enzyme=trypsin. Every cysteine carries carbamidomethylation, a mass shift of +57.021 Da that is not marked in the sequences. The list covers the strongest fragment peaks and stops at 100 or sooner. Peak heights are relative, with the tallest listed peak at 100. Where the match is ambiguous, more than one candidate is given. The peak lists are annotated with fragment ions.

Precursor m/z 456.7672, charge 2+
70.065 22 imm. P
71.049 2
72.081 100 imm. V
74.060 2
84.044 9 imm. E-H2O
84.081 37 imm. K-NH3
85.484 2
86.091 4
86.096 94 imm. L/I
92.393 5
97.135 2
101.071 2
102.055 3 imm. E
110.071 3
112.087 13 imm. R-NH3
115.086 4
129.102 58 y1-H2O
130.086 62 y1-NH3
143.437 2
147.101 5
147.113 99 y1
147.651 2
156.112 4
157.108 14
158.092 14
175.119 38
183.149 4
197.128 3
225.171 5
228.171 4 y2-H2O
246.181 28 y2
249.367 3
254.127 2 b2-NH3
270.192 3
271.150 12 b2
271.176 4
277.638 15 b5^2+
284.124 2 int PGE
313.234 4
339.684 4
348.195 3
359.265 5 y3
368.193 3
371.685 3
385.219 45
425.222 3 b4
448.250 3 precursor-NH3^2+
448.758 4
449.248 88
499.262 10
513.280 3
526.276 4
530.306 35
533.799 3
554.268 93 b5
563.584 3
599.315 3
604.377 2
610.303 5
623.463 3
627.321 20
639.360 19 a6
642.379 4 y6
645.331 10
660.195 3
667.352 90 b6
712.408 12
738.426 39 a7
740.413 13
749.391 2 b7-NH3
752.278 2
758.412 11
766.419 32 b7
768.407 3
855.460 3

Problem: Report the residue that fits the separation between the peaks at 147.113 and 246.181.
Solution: A residue mass of 99.068, that of valine (V), matches the observed gap of 99.068.

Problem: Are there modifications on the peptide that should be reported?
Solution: No modifications to list.

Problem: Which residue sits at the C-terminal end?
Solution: Lysine, symbol K.

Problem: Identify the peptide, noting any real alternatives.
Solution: RNPGELVK (confidence 0.98)